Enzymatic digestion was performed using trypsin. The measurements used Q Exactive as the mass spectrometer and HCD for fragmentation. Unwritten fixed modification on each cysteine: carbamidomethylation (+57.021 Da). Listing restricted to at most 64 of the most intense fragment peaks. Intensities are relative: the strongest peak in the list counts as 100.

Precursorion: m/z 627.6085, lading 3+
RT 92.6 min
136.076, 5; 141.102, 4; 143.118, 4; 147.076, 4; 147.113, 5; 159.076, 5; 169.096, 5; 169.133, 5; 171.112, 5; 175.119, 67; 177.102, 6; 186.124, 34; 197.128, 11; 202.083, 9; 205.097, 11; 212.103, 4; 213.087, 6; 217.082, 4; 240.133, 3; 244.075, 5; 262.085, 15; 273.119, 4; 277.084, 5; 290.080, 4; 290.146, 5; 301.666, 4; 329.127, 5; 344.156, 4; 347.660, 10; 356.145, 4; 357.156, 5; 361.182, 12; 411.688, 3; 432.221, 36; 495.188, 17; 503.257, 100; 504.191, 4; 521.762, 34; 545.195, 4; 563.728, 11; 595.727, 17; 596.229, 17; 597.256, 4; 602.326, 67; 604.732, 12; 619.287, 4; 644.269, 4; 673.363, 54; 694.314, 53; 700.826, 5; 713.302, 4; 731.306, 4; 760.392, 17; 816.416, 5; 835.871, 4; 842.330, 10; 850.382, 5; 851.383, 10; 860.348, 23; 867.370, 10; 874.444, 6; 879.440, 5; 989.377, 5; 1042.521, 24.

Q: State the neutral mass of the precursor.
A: 1879.804 Da, which is the difference m/z − 1.00728 multiplied by 3.

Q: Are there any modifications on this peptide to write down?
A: Yes. Modification list: oxidation on M9.

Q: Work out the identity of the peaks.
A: 175.119 -> y1 +R, 290.146 -> y2 +D, 361.182 -> y3 +A, 432.221 -> y4 +A, 503.257 -> y5 +A, 602.326 -> y6 +V, 301.666 -> y6 2+, 673.363 -> y7 +A, 760.392 -> y8 +S, 874.444 -> y9 +N, 619.287 -> y12 2+ +SEM(ox), 197.128 -> b2 +VP, 357.156 -> b3 +C, 644.269 -> b6 +ATD, 731.306 -> b7 +S, 860.348 -> b8 +E, 273.119 -> y2-NH3, 344.156 -> y3-NH3, 713.302 -> b7-H2O, 842.330 -> b8-H2O, 989.377 -> b9-H2O, 169.133 -> a2, 143.118 -> internal AV-CO, 159.076 -> internal SA, 171.112 -> internal AV, 202.083 -> internal NS, 217.082 -> internal TD, 262.085 -> internal M(ox)N, 277.084 -> internal EM(ox), 329.127 -> internal PCA

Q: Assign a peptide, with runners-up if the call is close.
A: VPCATDSEM(ox)NSAVAAADR (prob. 99%)

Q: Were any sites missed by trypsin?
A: It has none.

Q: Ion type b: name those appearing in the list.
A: b2, b3, b6, b7 and b8.

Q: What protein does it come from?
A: methylmalonate-semialdehyde dehydrogenase (CoA acylating) (TRIADDRAFT_36962, B3RL88, Trichoplax adhaerens), residues 44 to 61.